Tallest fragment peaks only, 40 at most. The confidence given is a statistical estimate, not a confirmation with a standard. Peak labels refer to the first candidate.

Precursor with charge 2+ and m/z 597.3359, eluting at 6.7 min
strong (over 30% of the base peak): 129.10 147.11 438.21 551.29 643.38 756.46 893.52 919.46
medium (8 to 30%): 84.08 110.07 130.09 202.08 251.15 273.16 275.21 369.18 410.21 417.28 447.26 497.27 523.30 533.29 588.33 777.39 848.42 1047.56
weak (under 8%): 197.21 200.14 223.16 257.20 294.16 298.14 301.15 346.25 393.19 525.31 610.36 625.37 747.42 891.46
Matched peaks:
ion	m/z
y1 +K	147.11
y2 +K	275.21
y3 +A	346.25
y4 +A	417.28
y6 +PE	643.38
y7 +L	756.46
y8 +H	893.52
y8²⁺	447.26
y10²⁺ +GV	525.31
b3 +SGG	202.08
b4 +V	301.15
b5 +H	438.21
b6 +L	551.29
b8 +PE	777.39
b9 +A	848.42
b10 +A	919.46
b11 +K	1047.56
y1-H2O	129.10
y1-NH3	130.09
y2-H2O	257.20
y6-H2O	625.37
b6-H2O	533.29
a4	273.16
a5	410.21
a6	523.30
prec-H2O²⁺	588.33
internal AK	200.14
internal HL-CO	223.16
internal HL	251.15
internal GVH	294.16
internal PEA	298.14
internal PEAA	369.18
internal PEAAK	497.27
immonium K-NH3	84.08
immonium H	110.07
Leading candidate: SGGVHLPEAAKK [99%]
Mods: none | Formula: C52H88N16O16 | Calculated monoisotopic mass: 1192.6564 Da | Precursor mass error: +0.7 ppm | Share of listed intensity explained: 98% | Cleavages seen: 9 of 11 | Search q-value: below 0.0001 | Precursor neutral mass: 1192.657 Da | Termini: one end was not made by the enzyme | Order not shown by the fragments: S1-G2, P7-E8

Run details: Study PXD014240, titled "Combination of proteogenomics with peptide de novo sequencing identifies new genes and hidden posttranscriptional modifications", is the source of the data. The origin of the sample is Sordaria macrospora. Mycelium ground in liquid nitrogen, buffer extraction, ethanol precipitation, trypsin or GluC digestion; fractionated peptides on Ultimate 3000 nanoLC with Q Exactive HF, or unfractionated on Orbitrap Fusion Lumos for label-free quantification and PRM; PEAKS searches. Conditions of this sample: strain: R19027 (wild type); genotype: wild type; genome: PRJNA391581; material: mycelium; time: 7 days; medium: BMM liquid medium; method: trypsin digestion, pH 8. The protease here was trypsin.